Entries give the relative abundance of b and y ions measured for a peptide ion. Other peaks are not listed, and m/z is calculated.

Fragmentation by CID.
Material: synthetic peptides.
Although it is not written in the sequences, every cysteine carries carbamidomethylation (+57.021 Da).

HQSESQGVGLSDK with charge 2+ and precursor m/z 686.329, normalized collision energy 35
262.140 / 3 = y2
266.125 / 21 = b2
338.187 / 1 = y7++
349.149 / 14 = b6++
349.172 / 14 = y3
353.157 / 1 = b3
402.217 / 1 = y8++
427.194 / 1 = b8++
455.704 / 1 = b9++
462.256 / 4 = y4
482.199 / 6 = b4
510.254 / 1 = y10++
512.246 / 1 = b10++
519.277 / 41 = y5
555.762 / 1 = b11++
569.231 / 3 = b5
613.276 / 1 = b12++
617.799 / 19 = y12++
618.346 / 19 = y6
675.367 / 19 = y7
697.290 / 4 = b6
754.311 / 3 = b7
803.426 / 4 = y8
853.380 / 19 = b8
890.458 / 19 = y9
910.401 / 5 = b9
1019.500 / 14 = y10
1023.485 / 14 = b10
1106.532 / 100 = y11
1110.517 / 4 = b11
1225.544 / 11 = b12
1234.591 / 14 = y12

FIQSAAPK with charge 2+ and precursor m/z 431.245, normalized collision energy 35
147.113 / 1 = y1
193.624 / 1 = y4++
237.140 / 1 = y5++
244.166 / 7 = y2
261.160 / 30 = b2
301.169 / 3 = y6++
315.203 / 6 = y3
357.711 / 3 = y7++
386.240 / 3 = y4
389.218 / 10 = b3
473.272 / 22 = y5
476.250 / 1 = b4
547.287 / 2 = b5
601.330 / 100 = y6
618.325 / 5 = b6
714.414 / 3 = y7
715.377 / 1 = b7

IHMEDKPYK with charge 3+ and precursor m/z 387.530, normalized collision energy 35
126.079 / 1 = b2++
147.113 / 5 = y1
204.118 / 5 = y3++
251.150 / 40 = b2
256.120 / 1 = b4++
268.166 / 16 = y4++
310.176 / 4 = y2
313.634 / 2 = b5++
325.679 / 83 = y5++
377.681 / 2 = b6++
382.191 / 7 = b3
390.200 / 1 = y6++
407.229 / 39 = y3
426.208 / 5 = b7++
455.721 / 100 = y7++
507.739 / 18 = b8++
511.233 / 34 = b4
524.250 / 79 = y8++
535.324 / 5 = y4
626.260 / 15 = b5
650.351 / 4 = y5
754.355 / 3 = b6
779.393 / 4 = y6
851.408 / 1 = b7
910.434 / 1 = y7

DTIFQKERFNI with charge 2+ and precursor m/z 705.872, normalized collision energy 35
217.082 / 4 = b2
246.145 / 2 = y2
330.166 / 15 = b3
339.682 / 1 = y5++
367.198 / 1 = b6++
393.213 / 5 = y3
403.730 / 3 = y6++
467.759 / 3 = y7++
477.234 / 12 = b4
509.769 / 11 = b8++
541.293 / 46 = y8++
549.314 / 43 = y4
583.304 / 24 = b9++
597.835 / 38 = y9++
605.293 / 10 = b5
640.325 / 44 = b10++
648.359 / 100 = y10++
678.357 / 53 = y5
733.388 / 3 = b6
806.452 / 65 = y6
862.430 / 18 = b7
934.510 / 53 = y7
1018.532 / 18 = b8
1081.579 / 47 = y8
1165.600 / 7 = b9
1194.663 / 2 = y9
1279.643 / 1 = b10

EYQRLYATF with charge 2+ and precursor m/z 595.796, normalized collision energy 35
267.134 / 38 = y2
289.140 / 1 = b4++
293.113 / 2 = b2
338.171 / 29 = y3
421.172 / 2 = b3
427.214 / 1 = b6++
449.743 / 9 = y7++
462.732 / 7 = b7++
501.234 / 22 = y4
513.256 / 100 = b8++
531.274 / 2 = y8++
577.273 / 21 = b4
614.318 / 3 = y5
690.357 / 17 = b5
770.420 / 8 = y6
853.420 / 50 = b6
898.478 / 9 = y7
924.457 / 47 = b7
1025.505 / 25 = b8